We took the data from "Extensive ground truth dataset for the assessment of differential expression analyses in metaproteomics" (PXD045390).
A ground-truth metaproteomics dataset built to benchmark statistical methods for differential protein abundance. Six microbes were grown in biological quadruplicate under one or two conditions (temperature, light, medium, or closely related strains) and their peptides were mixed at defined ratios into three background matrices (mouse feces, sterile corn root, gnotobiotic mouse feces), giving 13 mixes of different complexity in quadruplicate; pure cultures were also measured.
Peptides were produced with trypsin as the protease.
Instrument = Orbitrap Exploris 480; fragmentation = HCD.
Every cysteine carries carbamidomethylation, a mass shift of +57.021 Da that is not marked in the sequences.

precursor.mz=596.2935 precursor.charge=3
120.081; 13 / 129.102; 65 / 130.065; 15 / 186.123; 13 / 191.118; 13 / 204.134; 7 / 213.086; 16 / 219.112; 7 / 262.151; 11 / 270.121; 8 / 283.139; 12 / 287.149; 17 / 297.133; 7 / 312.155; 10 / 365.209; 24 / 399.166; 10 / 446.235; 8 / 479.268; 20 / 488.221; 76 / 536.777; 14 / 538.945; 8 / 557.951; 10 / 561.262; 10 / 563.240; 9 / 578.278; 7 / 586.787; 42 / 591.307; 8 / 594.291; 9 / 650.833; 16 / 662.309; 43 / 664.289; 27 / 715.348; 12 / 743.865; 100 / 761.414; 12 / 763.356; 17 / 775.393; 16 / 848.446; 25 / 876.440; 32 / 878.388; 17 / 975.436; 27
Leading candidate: DGKGEIDDIDNLGNRR
Certainty: good
Molecular formula: C71H119N25O29; Error: -1.1 ppm; Intensity explained: 28%; Backbone bonds with an ion: 9 of 15; Measured neutral mass: 1785.859 Da; Order not fixed by the main ion series: I9-D10, N11-R16
Peak assignments:
120.081; 13 <?> / 129.102; 65 <?> / 130.065; 15 <?> / 186.123; 13 <?> / 191.118; 13 <?> / 204.134; 7 <?> / 213.086; 16 <?> / 219.112; 7 <?> / 262.151; 11 <?> / 270.121; 8 <?> / 283.139; 12 <b3-H2O> / 287.149; 17 <?> / 297.133; 7 <?> / 312.155; 10 <?> / 365.209; 24 <y6++> / 399.166; 10 <?> / 446.235; 8 <?> / 479.268; 20 <y8++> / 488.221; 76 <?> / 536.777; 14 <y9++> / 538.945; 8 <y14+++> / 557.951; 10 <y15+++> / 561.262; 10 <?> / 563.240; 9 <?> / 578.278; 7 <?> / 586.787; 42 <?> / 591.307; 8 <?> / 594.291; 9 <y10++> / 650.833; 16 <y11++> / 662.309; 43 <?> / 664.289; 27 <?> / 715.348; 12 <y12++> / 743.865; 100 <y13++> / 761.414; 12 <?> / 763.356; 17 <?> / 775.393; 16 <?> / 848.446; 25 <?> / 876.440; 32 <?> / 878.388; 17 <?> / 975.436; 27 <?>
Looks chimeric with: FAPDVTADDSR, charge 2, m/z 597.27; its peaks: b2 at 219.112; y2 at 262.151; y5 at 563.240; y6 at 664.289; y7 at 763.356; y8 at 878.388; y9 at 975.436